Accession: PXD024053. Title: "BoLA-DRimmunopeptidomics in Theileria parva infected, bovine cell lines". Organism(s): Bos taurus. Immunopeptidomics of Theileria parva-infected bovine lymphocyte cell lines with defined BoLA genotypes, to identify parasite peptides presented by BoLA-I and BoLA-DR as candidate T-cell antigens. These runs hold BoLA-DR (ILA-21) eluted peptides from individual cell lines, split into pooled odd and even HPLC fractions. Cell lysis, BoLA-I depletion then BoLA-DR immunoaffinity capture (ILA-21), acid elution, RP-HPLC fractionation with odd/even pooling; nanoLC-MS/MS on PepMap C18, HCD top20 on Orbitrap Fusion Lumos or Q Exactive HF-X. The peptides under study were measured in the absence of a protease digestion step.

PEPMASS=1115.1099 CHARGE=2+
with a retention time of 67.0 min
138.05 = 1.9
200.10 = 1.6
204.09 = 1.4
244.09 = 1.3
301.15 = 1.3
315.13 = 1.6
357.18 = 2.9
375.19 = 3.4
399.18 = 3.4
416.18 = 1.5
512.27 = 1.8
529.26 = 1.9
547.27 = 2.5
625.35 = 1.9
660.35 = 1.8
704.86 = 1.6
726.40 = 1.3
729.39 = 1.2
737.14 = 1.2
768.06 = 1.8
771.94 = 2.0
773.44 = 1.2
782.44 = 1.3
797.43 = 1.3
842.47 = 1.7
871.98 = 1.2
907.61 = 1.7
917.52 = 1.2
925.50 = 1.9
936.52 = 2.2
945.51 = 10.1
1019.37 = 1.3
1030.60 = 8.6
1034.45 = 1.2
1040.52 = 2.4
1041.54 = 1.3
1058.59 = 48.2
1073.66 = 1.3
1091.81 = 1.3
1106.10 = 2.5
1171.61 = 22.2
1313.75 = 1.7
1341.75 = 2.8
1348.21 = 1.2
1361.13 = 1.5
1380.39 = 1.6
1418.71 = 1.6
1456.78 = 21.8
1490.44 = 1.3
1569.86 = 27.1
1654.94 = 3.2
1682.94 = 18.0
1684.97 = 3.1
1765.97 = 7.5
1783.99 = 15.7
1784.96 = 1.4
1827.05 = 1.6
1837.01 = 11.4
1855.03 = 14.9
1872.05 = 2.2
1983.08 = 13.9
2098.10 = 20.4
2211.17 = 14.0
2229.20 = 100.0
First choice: APSKRELYIPSVDLLTAQDL - 0.99
Modifications: none | Calculated monoisotopic mass: 2228.2052 Da | Error: -0.0 ppm | Intensity explained: 86% | Cleavages seen: 11 of 19 | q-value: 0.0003 | Species: Bos taurus | Stretches of unproven order: A1-L7, P10-V12
Fragment matches:
int. AQ 200.10
int. QD 244.09
int. TAQ 301.15
int. AQD 315.13
y3-H2O 357.18
y3 375.19
int. PSVD 399.18
int. TAQD 416.18
int. PSVDL 512.27
y5-H2O 529.26
y5 547.27
int. PSVDLL 625.35
y6 660.35
y7 773.44
b7 782.44
a8 917.52
b8 945.51
a9 1030.60
b9 1058.59
parent-H2O++ 1106.10
y11 1171.61
a12 1313.75
b12 1341.75
b13 1456.78
b14 1569.86
a15 1654.94
b15 1682.94
b16-H2O 1765.97
b16 1783.99
b17-H2O 1837.01
b17 1855.03
b18 1983.08
b19 2098.10
parent 2229.20